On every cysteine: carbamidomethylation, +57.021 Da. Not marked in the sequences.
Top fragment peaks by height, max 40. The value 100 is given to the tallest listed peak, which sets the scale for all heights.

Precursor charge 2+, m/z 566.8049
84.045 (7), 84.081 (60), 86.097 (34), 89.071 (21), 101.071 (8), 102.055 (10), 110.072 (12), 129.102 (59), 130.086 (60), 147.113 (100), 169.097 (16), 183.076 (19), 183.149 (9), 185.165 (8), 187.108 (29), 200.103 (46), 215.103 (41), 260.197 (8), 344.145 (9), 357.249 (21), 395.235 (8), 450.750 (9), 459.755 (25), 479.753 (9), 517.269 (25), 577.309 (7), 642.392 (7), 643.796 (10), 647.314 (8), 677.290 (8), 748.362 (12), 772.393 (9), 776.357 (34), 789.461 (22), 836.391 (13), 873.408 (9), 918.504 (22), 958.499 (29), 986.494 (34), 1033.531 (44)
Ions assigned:
147.11	y1
260.20	y2
357.25	y3
642.39	y5
789.46	y6
395.24	y6^2
918.50	y7
459.76	y7^2
1033.53	y8
517.27	y8^2
215.10	b2
344.15	b3
647.31	b5
776.36	b6
873.41	b7
986.49	b8
129.10	y1-H2O
130.09	y1-NH3
450.75	y7-H2O^2
187.11	a2
748.36	a6
958.50	a8
84.05	E-H2O immonium
84.08	K-NH3 immonium
86.10	L/I immonium
102.06	E immonium
Putative peptide: VDEFREPLK
How sure: 99%
Also possible: none found
Calculated mass: 1131.5924 Da | Error: +2.5 ppm | Matched intensity: 79% | Cleavages seen: 8 of 8 | Measured neutral mass: 1131.595 Da | Specificity: one end was not made by the enzyme | Stretches of unproven order: none

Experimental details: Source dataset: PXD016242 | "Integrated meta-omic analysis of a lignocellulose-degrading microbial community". Sample conditions: organism: SEM1b microbial consortium (Ruminiclostridium thermocellum, Coprothermobacter proteolyticus, Methanothermobacter thermautotrophicus and others); material: cells from culture; medium: spruce cellulose medium; time: 38 h. The protease used was trypsin. The instrument was Q Exactive, and the fragmentation method was HCD.